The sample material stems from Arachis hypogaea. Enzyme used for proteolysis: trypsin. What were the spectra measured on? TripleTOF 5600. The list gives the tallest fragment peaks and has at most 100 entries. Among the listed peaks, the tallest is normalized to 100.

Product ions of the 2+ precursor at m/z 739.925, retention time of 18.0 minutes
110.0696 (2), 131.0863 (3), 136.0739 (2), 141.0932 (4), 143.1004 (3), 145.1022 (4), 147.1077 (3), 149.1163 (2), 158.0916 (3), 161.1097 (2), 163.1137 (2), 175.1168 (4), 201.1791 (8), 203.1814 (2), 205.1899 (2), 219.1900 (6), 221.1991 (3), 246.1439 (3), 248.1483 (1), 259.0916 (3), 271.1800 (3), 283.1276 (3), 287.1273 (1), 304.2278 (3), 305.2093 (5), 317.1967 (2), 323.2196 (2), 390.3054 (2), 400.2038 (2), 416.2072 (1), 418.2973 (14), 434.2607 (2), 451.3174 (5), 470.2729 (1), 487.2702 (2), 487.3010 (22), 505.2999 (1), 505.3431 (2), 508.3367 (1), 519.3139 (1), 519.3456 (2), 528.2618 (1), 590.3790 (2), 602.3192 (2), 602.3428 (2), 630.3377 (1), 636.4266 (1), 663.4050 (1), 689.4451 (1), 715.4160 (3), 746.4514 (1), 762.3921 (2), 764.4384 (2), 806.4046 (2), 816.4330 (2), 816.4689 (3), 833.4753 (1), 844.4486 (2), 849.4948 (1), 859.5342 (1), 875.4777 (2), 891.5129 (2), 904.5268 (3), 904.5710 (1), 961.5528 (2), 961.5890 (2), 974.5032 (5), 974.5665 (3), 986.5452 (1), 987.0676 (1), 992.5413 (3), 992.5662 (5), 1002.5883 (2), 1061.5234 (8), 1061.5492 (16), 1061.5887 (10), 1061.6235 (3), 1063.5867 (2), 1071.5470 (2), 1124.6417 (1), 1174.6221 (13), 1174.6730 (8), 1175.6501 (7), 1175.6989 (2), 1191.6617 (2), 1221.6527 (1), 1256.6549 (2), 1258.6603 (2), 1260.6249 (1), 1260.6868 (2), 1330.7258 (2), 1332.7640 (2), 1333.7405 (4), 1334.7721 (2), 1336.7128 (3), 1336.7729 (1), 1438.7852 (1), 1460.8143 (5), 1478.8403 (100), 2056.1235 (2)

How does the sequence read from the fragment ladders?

For precursor m/z 739.925 and charge 2+: neutral mass 1477.835 Da.

From a start of water plus a proton (19.018), the y ions read from the C-terminal end:
y1 175.1168: +156.0990 = R
y? 487.3010: +312.1842 = maybe R + R
y? 602.3192: +115.0182 = D
y? 715.4160: +113.0968 = L/I
y? 816.4689: +101.0529 = T
From the end of the y ladder to the whole peptide (MH+): 662.37 = a gap, left open

b ladder, read from the N-terminal end, beginning with a proton (1.007):
b1 418.2973: +417.2900 = L/I with the terminal +304.21
b? 663.4050: +245.1077 = a gap, left open
b? 764.4384: +101.0334 = T
b? 992.5662: +228.1278 = perhaps D + L/I, or E + V (order unknown)
b? 1063.5867: +71.0205 = A
b? 1191.6617: +128.0750 = Q
From: last b ion; to: whole peptide (MH+ - H2O); difference: 269.17 = perhaps L/I + R (order unknown)

Between the cleavages of b 1191.6617 and y 175.1168, by the precursor mass: 113.07 = L/I

Reading, N- to C-terminus: (+304.21)-L{245.1077}TLDAQLR (unresolved stretches are given as masses). Mass does not tell L from I, so L stands for either.

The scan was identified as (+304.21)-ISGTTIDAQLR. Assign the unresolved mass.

SGT accounts for the 245.1077 gap (calc. 245.101).
Calculated mass 1477.841 Da; observed 1477.835 Da.

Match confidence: 0.99
Labelled peaks: 175.1168 y1 +R, 487.3010 y4 +AQL, 602.3192 y5 +D, 715.4160 y6 +I, 816.4689 y7 +T, 1061.5492 y10 +SGT, 418.2973 b1 +(+304.21)-I, 663.4050 b4 +SGT, 764.4384 b5 +T, 992.5662 b7 +ID, 1063.5867 b8 +A, 1191.6617 b9 +Q, 158.0916 y1-NH3, 271.1800 y2-NH3, 470.2729 y4-NH3, 859.5342 b6-H2O, 1174.6221 b9-NH3, 390.3054 a1